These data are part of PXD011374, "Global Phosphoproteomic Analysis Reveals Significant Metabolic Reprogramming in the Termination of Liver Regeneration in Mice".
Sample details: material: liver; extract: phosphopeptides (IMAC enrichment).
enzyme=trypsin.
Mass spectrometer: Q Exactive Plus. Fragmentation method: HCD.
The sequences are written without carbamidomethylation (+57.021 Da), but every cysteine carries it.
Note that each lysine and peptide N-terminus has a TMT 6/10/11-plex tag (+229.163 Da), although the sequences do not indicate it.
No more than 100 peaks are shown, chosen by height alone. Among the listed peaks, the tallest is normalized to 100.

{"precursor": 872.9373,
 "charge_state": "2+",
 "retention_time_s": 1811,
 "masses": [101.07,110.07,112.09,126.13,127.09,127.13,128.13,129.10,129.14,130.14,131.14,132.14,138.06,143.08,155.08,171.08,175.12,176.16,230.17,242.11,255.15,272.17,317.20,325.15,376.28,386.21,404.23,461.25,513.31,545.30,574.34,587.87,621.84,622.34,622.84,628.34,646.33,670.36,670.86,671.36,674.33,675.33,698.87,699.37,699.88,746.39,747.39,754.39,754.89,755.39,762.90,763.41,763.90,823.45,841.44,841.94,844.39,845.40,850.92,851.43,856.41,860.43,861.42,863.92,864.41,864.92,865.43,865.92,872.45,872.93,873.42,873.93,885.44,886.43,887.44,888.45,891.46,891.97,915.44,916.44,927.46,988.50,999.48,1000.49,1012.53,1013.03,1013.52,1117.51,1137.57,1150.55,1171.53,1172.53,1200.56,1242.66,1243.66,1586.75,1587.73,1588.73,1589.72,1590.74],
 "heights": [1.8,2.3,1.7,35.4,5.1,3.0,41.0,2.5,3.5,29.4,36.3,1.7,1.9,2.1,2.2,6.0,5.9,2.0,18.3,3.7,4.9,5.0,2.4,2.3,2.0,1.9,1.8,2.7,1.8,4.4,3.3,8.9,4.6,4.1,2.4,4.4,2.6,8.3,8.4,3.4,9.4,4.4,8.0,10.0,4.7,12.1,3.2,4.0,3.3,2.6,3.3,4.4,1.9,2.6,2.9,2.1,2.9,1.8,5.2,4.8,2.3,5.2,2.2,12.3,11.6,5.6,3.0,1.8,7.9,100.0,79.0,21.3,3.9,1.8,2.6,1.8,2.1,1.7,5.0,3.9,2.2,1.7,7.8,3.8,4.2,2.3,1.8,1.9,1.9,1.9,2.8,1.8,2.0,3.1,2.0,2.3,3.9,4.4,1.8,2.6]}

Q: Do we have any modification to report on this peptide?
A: Negative.

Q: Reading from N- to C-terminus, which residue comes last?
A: Residue: arginine (R).

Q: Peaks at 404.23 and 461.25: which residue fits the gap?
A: The interval measures 57.02 and matches glycine (G), residue mass 57.02.

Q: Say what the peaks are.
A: 112.09 = R-NH3 immonium, 126.13 = tag reporter, 127.13 = tag reporter, 128.13 = tag reporter, 129.14 = tag reporter, 130.14 = tag reporter, 131.14 = tag reporter, 132.14 = tag reporter isotope, 175.12 = y1, 230.17 = whole tag, 255.15 = y2-NH3, 272.17 = y2, 317.20 = b1, 404.23 = b2, 461.25 = b3, 545.30 = y5, 574.34 = b4, 746.39 = b6, 747.39 = b6 isotope, 860.43 = b7, 863.92 = parent-H2O^2+, 864.41 = parent-NH3^2+, 872.93 = parent^2+, 885.44 = y9, 999.48 = y10, 1000.49 = y10 isotope, 1171.53 = y12, 1172.53 = y12 isotope, 1200.56 = b11

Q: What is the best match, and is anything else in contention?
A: SSGIGDNPGGETATPR (very strong)